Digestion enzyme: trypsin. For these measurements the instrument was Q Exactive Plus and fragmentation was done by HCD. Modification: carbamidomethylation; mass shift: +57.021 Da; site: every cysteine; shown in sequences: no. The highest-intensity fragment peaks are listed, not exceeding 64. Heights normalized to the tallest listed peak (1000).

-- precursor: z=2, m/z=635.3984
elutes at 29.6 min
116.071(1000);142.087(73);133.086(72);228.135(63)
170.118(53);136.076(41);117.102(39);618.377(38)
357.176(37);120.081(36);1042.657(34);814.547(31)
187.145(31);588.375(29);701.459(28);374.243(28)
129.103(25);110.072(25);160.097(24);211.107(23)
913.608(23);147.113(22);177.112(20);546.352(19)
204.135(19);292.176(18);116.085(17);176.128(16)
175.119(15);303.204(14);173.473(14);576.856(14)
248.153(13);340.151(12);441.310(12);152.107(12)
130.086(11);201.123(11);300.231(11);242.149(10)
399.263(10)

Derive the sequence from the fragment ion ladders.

For precursor m/z 635.3984 and charge 2+: neutral mass 1268.782 Da.

y ions: C-terminus first, starting mass water plus a proton (19.018):
y1 147.113: +128.095 = K
y2 204.135: +57.022 = G
y3 303.204: +99.069 = V
y4 374.243: +71.039 = A
y? 588.375: +214.132 = a gap (could be L/I + T, in either order)
y? 701.459: +113.084 = L/I
y? 814.547: +113.088 = L/I
y? 913.608: +99.061 = V
y? 1042.657: +129.049 = E
From: last y ion; to: whole peptide (MH+); difference: 227.13 = a gap (could be A + R, or L/I + N, or Q + V, in either order)

In the b series, reading runs from the N-terminus and begins at a proton (1.007):
b2 228.135: +227.128 = a gap (could be A + R, or L/I + N, or Q + V, in either order)
b3 357.176: +129.041 = E

Together the steps give {227.128}EVLL{214.132}AVGK, with each open stretch written as its mass. Any L could be I.

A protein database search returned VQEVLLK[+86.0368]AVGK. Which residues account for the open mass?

- VQ: calculated 227.127, observed 227.128
- K[+86.0368]: calculated 214.132, observed 214.132
Peptide mass: 1268.770 Da (calculated).

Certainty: 90%
Fragment annotation: y1 at 147.113, y2 at 204.135, y3 at 303.204, y4 at 374.243, y5 at 588.375, y6 at 701.459, y7 at 814.547, y8 at 913.608, y9 at 1042.657, b2 at 228.135, b3 at 357.176, y1-H2O at 129.103, y1-NH3 at 130.086, y7-NH3++ at 399.263, y10-H2O++ at 576.856, b2-NH3 at 211.107, b3-NH3 at 340.151